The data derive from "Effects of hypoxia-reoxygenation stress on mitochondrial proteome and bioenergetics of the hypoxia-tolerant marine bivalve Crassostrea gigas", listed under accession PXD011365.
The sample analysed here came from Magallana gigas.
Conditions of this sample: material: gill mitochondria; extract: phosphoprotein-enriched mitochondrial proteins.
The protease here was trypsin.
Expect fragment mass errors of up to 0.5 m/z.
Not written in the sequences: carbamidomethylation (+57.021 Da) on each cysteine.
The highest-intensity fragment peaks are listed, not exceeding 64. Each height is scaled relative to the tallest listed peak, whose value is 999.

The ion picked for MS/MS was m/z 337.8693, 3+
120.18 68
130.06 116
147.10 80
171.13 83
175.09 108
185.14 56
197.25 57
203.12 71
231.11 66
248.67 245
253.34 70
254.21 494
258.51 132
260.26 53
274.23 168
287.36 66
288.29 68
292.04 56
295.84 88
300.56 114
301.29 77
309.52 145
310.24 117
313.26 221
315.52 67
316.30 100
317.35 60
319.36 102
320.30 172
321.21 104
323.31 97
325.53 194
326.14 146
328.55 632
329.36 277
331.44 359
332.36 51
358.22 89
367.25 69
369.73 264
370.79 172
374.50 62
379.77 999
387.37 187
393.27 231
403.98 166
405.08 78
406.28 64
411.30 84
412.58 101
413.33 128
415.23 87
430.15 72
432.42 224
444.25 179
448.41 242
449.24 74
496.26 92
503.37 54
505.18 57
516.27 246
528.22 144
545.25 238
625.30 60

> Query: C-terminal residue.
R, that is, arginine.

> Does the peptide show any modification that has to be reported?
No, none to report.

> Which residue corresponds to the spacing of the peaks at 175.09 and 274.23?
The peaks are 99.14 apart, matching valine (V) with residue mass 99.07.

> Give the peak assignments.
y1 at 175.09, y2 at 274.23, y3 at 387.37, y4 at 516.27, y5(2+) at 323.31, y6(2+) at 379.77, b2 at 254.21, b3 at 367.25, b4 at 496.26, b4(2+) at 248.67, b5 at 625.30, b5(2+) at 313.26, b6(2+) at 369.73

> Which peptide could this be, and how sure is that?
RPIEEIVR
ID confidence: 99%